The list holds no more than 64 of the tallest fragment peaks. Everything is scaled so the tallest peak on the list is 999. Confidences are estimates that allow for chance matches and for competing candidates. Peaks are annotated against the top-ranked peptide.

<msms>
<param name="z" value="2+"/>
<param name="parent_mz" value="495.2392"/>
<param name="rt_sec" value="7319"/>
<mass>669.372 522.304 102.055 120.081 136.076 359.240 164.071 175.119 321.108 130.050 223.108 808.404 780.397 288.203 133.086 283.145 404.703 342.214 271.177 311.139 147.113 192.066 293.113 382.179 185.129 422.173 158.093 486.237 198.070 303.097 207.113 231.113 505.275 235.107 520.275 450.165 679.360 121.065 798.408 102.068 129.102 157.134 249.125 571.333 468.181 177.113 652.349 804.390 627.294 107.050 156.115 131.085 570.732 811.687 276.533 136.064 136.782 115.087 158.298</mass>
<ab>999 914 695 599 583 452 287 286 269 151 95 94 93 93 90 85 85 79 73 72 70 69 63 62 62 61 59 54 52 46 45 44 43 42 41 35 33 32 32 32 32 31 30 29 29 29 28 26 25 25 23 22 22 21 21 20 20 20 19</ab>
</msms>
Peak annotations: immonium E 102.055 | immonium F 120.081 | immonium Y 136.076 | internal AL-CO 157.134 | y1-NH3 158.093 | a1 164.071 | y1 175.119 | internal AL 185.129 | b1 192.066 | internal YA-CO 207.113 | internal YA 235.107 | y2-NH3 271.177 | internal FY-CO 283.145 | y2 288.203 | a2 293.113 | b2-H2O 303.097 | internal FY 311.139 | b2 321.108 | y3-NH3 342.214 | y3 359.240 | internal FYA 382.179 | b3-H2O 450.165 | b3 468.181 | precursor-H2O++ 486.237 | y4-NH3 505.275 | y4 522.304 | y5-NH3 652.349 | y5 669.372 | y6-H2O 780.397 | y6 798.408
ID: [Formyl]-YEFYALR (85%)
Modified residues: formylation on the N-terminus | Molecular formula: C48H64N10O13 | Protein match: Small ribosomal subunit protein mS23 (RSM25, P40496) | Residues: 174-180 | Precursor neutral mass: 988.464 Da | Order taken from the database: none

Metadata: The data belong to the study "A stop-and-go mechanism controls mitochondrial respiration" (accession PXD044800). The origin of the sample is Saccharomyces cerevisiae. Experimental condition: material: mitochondria. Protease for the digest: trypsin. Instrument used: Orbitrap Exploris 480.